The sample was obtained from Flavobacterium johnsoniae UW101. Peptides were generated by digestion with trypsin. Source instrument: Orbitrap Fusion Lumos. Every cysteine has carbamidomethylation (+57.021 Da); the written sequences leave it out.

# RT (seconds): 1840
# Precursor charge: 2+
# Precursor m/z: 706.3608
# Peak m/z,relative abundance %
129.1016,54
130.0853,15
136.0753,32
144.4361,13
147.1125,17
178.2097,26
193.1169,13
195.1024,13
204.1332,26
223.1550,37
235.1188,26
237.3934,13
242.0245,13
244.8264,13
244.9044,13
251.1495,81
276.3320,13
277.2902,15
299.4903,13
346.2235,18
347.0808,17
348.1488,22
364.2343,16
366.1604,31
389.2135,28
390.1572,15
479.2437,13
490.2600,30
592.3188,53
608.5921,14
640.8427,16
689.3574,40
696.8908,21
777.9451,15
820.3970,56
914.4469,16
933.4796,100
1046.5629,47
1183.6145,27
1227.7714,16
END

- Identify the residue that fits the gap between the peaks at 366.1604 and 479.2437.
  The two peaks differ by 113.0833; this matches leucine or isoleucine (L/I), residue mass 113.0841.

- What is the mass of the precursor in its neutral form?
  Taking the proton mass 1.00728 off the m/z and then multiplying by 2 gives 1410.707 Da.

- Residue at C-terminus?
  It is lysine (K).

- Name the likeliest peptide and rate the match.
  1. MPHLLMAGATGQGK (very strong, 99%)

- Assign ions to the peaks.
  129.1016 is y(1)-18, 130.0853 is y(1)-17, 147.1125 is y(1), 204.1332 is y(2), 223.1550 is HL-28 internal, 235.1188 is PH internal, 251.1495 is HL internal, 348.1488 is b(3)-18, 364.2343 is HLL internal, 366.1604 is b(3), 389.2135 is y(4), 479.2437 is b(4), 490.2600 is y(5), 592.3188 is b(5), 640.8427 is y(13)^2, 689.3574 is y(8), 820.3970 is y(9), 933.4796 is y(10), 1046.5629 is y(11), 1183.6145 is y(12)